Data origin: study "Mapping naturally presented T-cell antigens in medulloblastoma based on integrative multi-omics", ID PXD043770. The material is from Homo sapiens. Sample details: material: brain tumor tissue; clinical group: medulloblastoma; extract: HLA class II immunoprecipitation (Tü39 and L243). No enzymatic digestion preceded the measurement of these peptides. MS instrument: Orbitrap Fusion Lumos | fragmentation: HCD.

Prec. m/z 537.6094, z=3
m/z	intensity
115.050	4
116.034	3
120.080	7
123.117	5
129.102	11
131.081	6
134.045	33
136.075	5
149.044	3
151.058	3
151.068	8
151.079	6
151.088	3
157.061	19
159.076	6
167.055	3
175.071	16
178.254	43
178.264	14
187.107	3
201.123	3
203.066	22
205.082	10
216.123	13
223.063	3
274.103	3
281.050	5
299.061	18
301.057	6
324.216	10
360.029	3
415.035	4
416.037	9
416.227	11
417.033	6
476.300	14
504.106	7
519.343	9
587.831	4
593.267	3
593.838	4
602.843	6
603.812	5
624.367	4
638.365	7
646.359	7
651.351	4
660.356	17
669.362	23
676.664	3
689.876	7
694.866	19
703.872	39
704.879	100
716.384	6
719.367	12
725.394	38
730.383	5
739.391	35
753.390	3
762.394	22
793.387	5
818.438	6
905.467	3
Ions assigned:
mz,ion
134.05,y1
205.08,y2
719.37,y7
818.44,y8
905.47,y9
587.83,y11^2
669.36,y12^2
704.88,y13^2
762.39,y14^2
203.07,b2
274.10,b3
593.27,b5
793.39,b7
603.81,b11^2
660.36,b12^2
703.87,b13^2
739.39,b14^2
116.03,y1-H2O
753.39,y14-H2O^2
651.35,b12-H2O^2
694.87,b13-H2O^2
730.38,b14-H2O^2
175.07,a2
131.08,SA-CO internal
159.08,SA internal
187.11,SV internal
201.12,LS internal
136.08,imm Y
Matches:
- SDAYRLSVSRALSAD, probability 0.99
PTMs: none
Formula: C67H111N21O25
Calculated mass: 1609.8060 Da
Precursor error: +0.2 ppm
Backbone bonds with an ion: 12 of 14
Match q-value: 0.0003
Organism: Homo sapiens
Measured neutral mass: 1609.806 Da
Residues whose order the peaks leave open: S9-A11